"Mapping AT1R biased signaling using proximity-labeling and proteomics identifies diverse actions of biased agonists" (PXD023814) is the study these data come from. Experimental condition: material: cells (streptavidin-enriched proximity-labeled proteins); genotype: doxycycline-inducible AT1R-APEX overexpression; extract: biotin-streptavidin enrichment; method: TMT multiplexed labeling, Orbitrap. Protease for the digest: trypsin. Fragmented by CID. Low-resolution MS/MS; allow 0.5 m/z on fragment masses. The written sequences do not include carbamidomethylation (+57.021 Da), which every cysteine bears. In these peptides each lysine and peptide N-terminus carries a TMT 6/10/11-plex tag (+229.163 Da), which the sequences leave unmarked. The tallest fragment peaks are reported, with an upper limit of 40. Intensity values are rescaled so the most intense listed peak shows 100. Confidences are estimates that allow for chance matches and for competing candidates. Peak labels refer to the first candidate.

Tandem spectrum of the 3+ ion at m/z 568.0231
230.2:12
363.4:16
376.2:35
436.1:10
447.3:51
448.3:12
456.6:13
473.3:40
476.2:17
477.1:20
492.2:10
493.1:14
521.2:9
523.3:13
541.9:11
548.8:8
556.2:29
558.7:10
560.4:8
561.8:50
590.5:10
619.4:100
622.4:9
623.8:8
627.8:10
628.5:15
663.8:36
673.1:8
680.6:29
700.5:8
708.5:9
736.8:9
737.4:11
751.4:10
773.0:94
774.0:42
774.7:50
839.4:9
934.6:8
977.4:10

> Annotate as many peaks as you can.
y1 at 376.2, y2 at 473.3, y4 at 751.4, y6 at 977.4, y8^2+ at 623.8, y9^2+ at 680.6, b4^2+ at 363.4, b6^2+ at 476.2, b7^2+ at 541.9, b9^2+ at 663.8, b4-17 at 708.5, b6-17 at 934.6

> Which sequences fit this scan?
ILIRPEMFPK - 99%

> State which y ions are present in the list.
y1, y2, y4, y6, y8 and y9.

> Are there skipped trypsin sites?
The peptide contains none.

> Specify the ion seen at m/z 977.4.
Assignment for m/z 977.4: y6, i.e. the last 6 residues (PEMFPK), charge 1+.